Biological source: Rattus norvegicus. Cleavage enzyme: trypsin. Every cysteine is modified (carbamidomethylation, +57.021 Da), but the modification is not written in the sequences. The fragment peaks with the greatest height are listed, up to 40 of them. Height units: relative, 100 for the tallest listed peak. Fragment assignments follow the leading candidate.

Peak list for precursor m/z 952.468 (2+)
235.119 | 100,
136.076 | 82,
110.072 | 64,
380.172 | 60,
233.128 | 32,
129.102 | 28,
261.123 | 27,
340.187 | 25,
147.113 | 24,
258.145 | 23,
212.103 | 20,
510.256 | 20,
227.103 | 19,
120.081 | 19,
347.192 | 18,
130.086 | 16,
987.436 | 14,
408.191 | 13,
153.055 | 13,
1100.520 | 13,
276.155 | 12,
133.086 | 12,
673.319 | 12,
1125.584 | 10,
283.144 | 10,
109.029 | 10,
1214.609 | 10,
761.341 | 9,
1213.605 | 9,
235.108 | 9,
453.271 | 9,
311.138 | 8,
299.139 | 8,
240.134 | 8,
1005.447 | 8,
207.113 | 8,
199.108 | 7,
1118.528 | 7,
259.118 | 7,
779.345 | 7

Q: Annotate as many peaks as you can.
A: b2 (235.119), imm. Y (136.076), imm. H (110.072), b3-H2O (380.172), internal PY-CO (233.128), y1-H2O (129.102), internal PY (261.123), internal PEL (340.187), y1 (147.113), y2-H2O (258.145), y4 (510.256), internal PE (227.103), imm. F (120.081), y3 (347.192), y1-NH3 (130.086), b8-H2O (987.436), internal PYF (408.191), b9-H2O (1100.520), y2 (276.155), y5 (673.319), y9 (1125.584), internal YF-CO (283.144), b10-H2O M+1 (1214.609), b6-H2O (761.341), b10-H2O (1213.605), internal YA (235.108), internal PELL (453.271), internal YF (311.138), b8 (1005.447), internal YA-CO (207.113), internal PE-CO (199.108), b9 (1118.528), b6 (779.345)

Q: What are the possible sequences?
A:
1. HPYFYAPELLYYAEK - 99%

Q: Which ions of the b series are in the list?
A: b2, b6, b8 and b9.

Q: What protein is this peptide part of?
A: Albumin (Alb, P02770), residues 170 to 184.

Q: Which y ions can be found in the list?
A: y1, y2, y3, y4, y5 and y9.